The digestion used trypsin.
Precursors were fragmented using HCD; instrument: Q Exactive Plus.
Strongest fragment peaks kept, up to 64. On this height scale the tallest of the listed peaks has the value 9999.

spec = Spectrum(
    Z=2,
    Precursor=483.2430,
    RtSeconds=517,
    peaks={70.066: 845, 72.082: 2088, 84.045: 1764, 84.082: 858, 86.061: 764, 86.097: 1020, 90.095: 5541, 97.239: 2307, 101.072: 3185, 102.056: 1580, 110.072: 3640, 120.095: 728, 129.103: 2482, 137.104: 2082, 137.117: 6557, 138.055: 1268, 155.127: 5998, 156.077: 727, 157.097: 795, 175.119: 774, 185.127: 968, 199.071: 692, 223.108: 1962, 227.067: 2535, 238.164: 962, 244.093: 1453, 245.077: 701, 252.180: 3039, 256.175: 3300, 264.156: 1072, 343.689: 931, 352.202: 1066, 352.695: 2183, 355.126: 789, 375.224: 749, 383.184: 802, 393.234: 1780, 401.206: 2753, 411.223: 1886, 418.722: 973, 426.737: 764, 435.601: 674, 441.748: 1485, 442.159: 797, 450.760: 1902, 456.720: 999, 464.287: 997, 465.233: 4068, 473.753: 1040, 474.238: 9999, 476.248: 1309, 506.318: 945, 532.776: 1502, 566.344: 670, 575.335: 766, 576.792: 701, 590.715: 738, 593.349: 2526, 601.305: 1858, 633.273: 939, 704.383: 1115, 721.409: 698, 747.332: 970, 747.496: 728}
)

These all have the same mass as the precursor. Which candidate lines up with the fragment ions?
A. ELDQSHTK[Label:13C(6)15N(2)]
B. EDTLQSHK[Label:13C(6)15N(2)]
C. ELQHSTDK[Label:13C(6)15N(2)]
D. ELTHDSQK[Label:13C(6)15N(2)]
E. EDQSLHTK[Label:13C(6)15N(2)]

Pick E, EDQSLHTK[Label:13C(6)15N(2)]. b and y ions with a match: 4 for A, 4 for B, 2 for C, 2 for D and 8 for E.

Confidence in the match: firm, 99%
Matched peaks:
84.045 → Imm-E-H2O
86.097 → Imm-L/I
101.072 → Imm-Q
102.056 → a1
110.072 → Imm-H
137.117 → y1-H2O
155.127 → y1
227.067 → b2-H2O
238.164 → y2-H2O
245.077 → b2
256.175 → y2
352.202 → y6-H2O^2+
352.695 → y6-NH3^2+
355.126 → b3-H2O
375.224 → y3-H2O
393.234 → y3
418.722 → y7^2+
442.159 → b4-H2O
474.238 → p-H2O^2+
506.318 → y4
575.335 → y5-H2O
593.349 → y5
704.383 → y6-NH3
721.409 → y6